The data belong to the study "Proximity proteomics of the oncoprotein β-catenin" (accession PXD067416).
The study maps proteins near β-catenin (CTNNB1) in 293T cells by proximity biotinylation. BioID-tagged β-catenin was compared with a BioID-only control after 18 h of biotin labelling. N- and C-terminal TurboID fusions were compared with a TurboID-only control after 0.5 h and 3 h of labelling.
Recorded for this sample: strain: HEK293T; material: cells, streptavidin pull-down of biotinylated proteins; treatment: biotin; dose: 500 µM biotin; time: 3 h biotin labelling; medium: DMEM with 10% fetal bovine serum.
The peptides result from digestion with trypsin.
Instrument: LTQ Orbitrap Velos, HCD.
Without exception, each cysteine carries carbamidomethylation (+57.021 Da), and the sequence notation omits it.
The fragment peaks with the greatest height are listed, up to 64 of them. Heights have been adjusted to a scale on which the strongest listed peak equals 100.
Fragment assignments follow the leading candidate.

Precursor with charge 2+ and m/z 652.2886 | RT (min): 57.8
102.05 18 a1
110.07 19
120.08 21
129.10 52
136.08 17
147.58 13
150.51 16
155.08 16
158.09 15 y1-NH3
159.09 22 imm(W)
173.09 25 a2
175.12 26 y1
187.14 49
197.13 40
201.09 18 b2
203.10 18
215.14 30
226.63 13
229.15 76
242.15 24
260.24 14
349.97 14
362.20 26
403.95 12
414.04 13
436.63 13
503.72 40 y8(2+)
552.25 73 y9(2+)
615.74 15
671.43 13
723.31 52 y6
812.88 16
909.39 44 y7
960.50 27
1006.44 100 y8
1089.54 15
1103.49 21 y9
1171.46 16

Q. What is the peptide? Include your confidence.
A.
- EAPPWENSSMR, probability 0.99

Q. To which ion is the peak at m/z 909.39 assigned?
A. Peak at m/z 909.39, assigned y7: the last 7 residues (WENSSMR), charge 1+.